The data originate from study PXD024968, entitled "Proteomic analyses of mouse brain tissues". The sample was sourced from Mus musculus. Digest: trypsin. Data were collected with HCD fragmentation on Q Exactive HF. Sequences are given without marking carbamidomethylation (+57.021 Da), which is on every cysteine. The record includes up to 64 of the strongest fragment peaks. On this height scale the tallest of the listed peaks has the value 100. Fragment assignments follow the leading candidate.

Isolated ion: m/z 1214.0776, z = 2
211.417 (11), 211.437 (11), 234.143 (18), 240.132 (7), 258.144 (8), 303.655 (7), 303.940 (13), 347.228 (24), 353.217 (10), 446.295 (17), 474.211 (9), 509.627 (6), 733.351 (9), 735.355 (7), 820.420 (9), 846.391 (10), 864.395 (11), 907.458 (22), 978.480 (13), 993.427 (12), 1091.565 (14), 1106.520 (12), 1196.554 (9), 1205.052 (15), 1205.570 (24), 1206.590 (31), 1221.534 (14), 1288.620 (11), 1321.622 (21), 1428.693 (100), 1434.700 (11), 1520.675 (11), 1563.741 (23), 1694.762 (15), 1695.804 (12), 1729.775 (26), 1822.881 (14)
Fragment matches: [(234.143, "y2"), (347.228, "y3"), (446.295, "y4"), (820.420, "y7"), (907.458, "y8"), (978.480, "y9"), (1091.565, "y10"), (1206.590, "y11"), (1321.622, "y12"), (1434.700, "y13"), (1563.741, "y14"), (1694.762, "y15"), (1822.881, "y16"), (258.144, "b2"), (474.211, "b4"), (733.351, "b6"), (864.395, "b7"), (993.427, "b8"), (1106.520, "b9"), (1221.534, "b10"), (1520.675, "b13"), (240.132, "b2-H2O"), (846.391, "b7-H2O"), (1205.052, "parent-H2O++"), (1205.570, "parent-NH3++")]
Best hit: EKSEMKMEIDDLASNMEVISK
Confidence in the match: confident
Mods: none
Monoisotopic mass: 2426.1379 Da
Precursor mass error: +1.1 ppm
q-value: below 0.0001
Species: Mus musculus
Neutral mass: 2426.141 Da
Order taken from the database: E1-K2, S3-E4, N15-E17, S20-K21